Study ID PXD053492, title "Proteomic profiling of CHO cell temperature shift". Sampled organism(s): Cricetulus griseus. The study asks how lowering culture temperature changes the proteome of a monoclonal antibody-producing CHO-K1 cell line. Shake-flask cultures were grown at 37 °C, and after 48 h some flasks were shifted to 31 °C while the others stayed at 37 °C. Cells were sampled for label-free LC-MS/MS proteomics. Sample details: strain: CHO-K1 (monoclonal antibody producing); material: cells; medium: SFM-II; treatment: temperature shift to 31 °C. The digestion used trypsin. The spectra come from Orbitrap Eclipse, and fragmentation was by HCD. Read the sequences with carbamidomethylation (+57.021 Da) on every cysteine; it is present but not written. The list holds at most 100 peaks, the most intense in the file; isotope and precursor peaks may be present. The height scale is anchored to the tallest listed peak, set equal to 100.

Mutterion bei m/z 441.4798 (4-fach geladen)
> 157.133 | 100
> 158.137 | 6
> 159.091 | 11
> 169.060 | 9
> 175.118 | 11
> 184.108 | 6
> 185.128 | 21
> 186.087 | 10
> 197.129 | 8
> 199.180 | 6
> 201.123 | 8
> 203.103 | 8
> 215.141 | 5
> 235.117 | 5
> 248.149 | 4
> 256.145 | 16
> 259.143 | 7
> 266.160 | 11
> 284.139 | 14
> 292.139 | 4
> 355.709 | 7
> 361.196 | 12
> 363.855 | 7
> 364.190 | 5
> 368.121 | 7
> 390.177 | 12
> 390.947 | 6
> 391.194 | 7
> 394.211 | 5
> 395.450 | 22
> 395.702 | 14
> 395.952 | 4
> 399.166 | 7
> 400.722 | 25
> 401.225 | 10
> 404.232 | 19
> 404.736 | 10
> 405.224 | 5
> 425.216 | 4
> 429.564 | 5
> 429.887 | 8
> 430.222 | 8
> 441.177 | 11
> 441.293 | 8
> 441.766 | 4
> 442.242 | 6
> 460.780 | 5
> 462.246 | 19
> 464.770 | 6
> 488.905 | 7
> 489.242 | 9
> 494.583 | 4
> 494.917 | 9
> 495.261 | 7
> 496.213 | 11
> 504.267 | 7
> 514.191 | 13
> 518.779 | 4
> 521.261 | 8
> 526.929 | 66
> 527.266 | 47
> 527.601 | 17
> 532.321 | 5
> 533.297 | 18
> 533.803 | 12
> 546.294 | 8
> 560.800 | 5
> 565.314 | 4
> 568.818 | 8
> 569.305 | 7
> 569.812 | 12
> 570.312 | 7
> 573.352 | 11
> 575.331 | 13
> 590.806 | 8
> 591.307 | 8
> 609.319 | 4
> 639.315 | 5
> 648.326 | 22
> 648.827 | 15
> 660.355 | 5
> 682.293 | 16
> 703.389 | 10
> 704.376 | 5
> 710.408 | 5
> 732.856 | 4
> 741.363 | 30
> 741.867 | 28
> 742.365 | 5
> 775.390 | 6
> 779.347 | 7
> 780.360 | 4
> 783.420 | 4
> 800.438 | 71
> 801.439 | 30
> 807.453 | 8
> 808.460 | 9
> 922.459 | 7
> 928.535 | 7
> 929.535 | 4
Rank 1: ALPWDDHKPQITWR, 99%
Modifications: none | Chemical formula: C82H119N23O21 | Share of listed intensity explained: 66% | Bonds covered: 12 of 13 | Organism: Cricetulus griseus | Stretches of unproven order: A1-L2
Annotation: a2 157.133; a2 isotope 158.137; Imm-W 159.091; y1 175.118; b2 185.128; PW-CO internal 256.145; HK internal 266.160; PW internal 284.139; y2 361.196; DDH internal 368.121; y9+++ 394.211; y12++++ 395.450; y12++++ isotope 395.702; y12++++ 2nd isotope 395.952; PWD internal 399.166; y6++ 400.722; y6++ isotope 401.225; y3 462.246; y7++ 464.770; y11+++ 494.583; DDHK internal 496.213; PWDD internal 514.191; y12+++ 526.929; y12+++ isotope 527.266; y12+++ 2nd isotope 527.601; y8++ 533.297; y8++ isotope 533.803; y4 575.331; y9++ 590.806; y9++ isotope 591.307; y10-H2O++ 639.315; y10++ 648.326; y10++ isotope 648.827; y5 703.389; y11-NH3++ 732.856; y11++ 741.363; y11++ isotope 741.867; y11++ 2nd isotope 742.365; PWDDHK internal 779.347; y6-NH3 783.420; y6 800.438; y6 isotope 801.439; y7 928.535; y7 isotope 929.535